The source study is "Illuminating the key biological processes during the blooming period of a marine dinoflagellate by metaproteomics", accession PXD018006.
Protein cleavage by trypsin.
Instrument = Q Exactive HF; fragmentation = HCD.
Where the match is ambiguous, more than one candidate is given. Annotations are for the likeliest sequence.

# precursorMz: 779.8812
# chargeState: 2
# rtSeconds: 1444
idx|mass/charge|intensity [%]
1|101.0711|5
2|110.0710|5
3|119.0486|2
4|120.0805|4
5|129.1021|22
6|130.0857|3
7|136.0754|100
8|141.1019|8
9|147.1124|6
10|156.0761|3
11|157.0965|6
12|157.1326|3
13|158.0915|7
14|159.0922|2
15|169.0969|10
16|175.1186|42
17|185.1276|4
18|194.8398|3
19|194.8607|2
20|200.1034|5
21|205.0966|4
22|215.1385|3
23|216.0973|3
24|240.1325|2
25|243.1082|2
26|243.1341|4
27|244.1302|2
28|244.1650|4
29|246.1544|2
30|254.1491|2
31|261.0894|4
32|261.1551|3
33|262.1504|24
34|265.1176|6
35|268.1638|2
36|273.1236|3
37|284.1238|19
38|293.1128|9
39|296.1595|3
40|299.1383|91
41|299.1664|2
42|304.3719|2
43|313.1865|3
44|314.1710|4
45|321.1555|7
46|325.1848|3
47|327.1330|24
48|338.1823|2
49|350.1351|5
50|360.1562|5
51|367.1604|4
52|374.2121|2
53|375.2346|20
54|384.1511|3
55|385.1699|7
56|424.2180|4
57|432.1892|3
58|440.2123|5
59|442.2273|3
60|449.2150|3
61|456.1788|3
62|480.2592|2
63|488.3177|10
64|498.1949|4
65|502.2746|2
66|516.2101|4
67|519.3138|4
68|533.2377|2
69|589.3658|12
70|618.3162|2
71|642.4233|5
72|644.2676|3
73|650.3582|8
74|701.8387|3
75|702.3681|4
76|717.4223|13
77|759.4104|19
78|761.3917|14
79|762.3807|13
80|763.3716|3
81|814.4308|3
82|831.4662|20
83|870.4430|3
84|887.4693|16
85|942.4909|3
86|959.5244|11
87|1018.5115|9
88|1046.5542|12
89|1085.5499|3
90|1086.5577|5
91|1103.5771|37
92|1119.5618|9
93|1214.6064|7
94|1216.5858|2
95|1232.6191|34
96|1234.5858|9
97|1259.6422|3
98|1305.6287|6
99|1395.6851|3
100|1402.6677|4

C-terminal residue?
Arginine, R.

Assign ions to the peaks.
immonium Q 101.0711, immonium Y 136.0754, y1-17 158.0915, y1 175.1186, internal TL 215.1385, internal SQ 216.0973, internal QN 243.1082, y2 262.1504, internal YE-28 265.1176, internal YE 293.1128, a2 299.1383, b2 327.1330, internal YEG 350.1351, y3 375.2346, b3 456.1788, y4 488.3177, y5 589.3658, y6 717.4223, y7 831.4662, y8-17 942.4909, y8 959.5244, y9 1046.5542, y10-17 1086.5577, y10 1103.5771, y11-18 1214.6064, y11 1232.6191, y12 1395.6851

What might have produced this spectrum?
YYEGSQNQTLLSR - 0.99

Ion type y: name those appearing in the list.
y1, y2, y3, y4, y5, y6, y7, y8, y9, y10, y11 and y12.

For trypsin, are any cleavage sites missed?
Zero.

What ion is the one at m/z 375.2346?
m/z 375.2346 is assigned as y3, that is, the last 3 residues (LSR), charge 1+.